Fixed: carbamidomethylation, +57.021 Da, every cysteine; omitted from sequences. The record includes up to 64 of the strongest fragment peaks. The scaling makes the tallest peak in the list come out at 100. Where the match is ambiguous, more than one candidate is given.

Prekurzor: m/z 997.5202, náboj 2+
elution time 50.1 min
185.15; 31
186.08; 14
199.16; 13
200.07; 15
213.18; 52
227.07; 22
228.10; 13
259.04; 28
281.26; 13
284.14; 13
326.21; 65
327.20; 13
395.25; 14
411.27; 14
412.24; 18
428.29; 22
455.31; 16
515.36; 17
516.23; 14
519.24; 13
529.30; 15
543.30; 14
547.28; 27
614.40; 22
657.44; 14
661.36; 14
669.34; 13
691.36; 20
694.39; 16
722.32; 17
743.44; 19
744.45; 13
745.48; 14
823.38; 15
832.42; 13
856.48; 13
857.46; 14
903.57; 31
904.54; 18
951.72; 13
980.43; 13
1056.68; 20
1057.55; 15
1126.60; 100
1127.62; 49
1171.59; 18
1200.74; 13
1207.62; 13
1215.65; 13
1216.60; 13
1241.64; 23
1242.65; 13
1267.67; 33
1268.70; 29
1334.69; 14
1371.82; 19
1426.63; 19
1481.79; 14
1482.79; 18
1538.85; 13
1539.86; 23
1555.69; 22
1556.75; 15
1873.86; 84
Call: IVLIENADPGYDWLFTK, probability 0.99
Formula: C95H140N20O27 | Error: +3.1 ppm | Intensity explained: 33% | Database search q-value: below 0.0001 | Protein: PEP-utilising enzyme mobile domain-containing protein (Nmar_0660, A9A3C7) | Location: 720-736 | Species: Nitrosopumilus maritimus
Peaks accounted for: {"395.25": "y3", "694.39": "y5", "515.36": "y8++", "1126.60": "y9", "1241.64": "y10", "1426.63": "y12", "1555.69": "y13", "213.18": "b2", "326.21": "b3", "185.15": "a2", "411.27": "a4", "1127.62": "y9 M+1", "1242.65": "y10 M+1", "1556.75": "y13 M+1"}

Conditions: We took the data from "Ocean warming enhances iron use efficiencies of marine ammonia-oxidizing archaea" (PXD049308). The sample comes from Nitrosopumilus maritimus SCM1. Recorded for this sample: strain: SCM1; material: whole cells; medium: trace metal clean medium with 1 mM ammonia. Proteins were cut into peptides with trypsin. The data come from Orbitrap Fusion. Fragments were measured at unit resolution, so match them within 0.5 m/z.